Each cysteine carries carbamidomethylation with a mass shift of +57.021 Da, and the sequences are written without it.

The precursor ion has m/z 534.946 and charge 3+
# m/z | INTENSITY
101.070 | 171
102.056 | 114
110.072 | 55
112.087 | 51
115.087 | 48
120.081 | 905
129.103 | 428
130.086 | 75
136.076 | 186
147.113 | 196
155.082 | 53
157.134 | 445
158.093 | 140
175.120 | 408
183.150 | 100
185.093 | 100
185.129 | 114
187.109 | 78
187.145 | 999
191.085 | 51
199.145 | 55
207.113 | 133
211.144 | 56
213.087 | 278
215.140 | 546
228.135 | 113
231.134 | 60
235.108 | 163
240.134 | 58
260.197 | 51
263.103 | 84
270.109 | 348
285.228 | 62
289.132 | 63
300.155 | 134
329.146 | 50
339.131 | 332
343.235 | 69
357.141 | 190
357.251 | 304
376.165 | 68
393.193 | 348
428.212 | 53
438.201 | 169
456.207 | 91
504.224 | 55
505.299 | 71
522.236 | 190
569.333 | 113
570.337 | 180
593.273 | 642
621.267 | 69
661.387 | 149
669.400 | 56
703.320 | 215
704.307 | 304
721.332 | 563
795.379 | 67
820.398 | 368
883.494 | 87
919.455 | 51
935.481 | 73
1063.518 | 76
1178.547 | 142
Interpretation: TLLPDGSVVQAESMR
Match probability: 99%
Close rivals: none found
Modified residues: none
Bond coverage: 9 of 14
Source protein: 6-bladed beta-propeller (HMPREF9195_01693, A0AA87TE89)
Position in protein: 324-338
Observed mass: 1601.816 Da
Residues whose order the peaks leave open: T1-L2, L3-P4, G6-V8, S13-M14
Assigned peaks: [(101.070, "immonium Q"), (102.056, "immonium E"), (112.087, "immonium R-NH3"), (158.093, "y1-NH3"), (175.120, "y1"), (183.150, "internal LP-CO"), (185.093, "internal PD-CO"), (187.109, "internal SV"), (187.145, "a2"), (199.145, "internal VV"), (211.144, "internal LP"), (213.087, "internal PD"), (215.140, "b2"), (228.135, "internal VQ"), (270.109, "internal PDG"), (289.132, "y2-NH3"), (329.146, "internal QAE"), (357.141, "internal PDGS"), (376.165, "y3-NH3"), (393.193, "y3"), (428.212, "internal VQAE"), (456.207, "internal PDGSV"), (504.224, "y4-H2O"), (522.236, "y4"), (593.273, "y5"), (703.320, "y6-H2O"), (704.307, "y6-NH3"), (721.332, "y6"), (820.398, "y7"), (1063.518, "y10"), (1178.547, "y11")]

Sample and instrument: Comparative genomics of bovine digital dermatitis treponemes, human treponemes and a bovine gastrointestinal treponeme, supported by shotgun proteomics of the sequenced strains grown in routine culture. Proteomes were used to confirm expression of genes unique to bovine strains, such as the phosphate utilisation cluster and the mannuronic acid sugar pathway. Recorded for this sample: material: cell pellet. Protease used: trypsin. The peptides were measured on Q Exactive.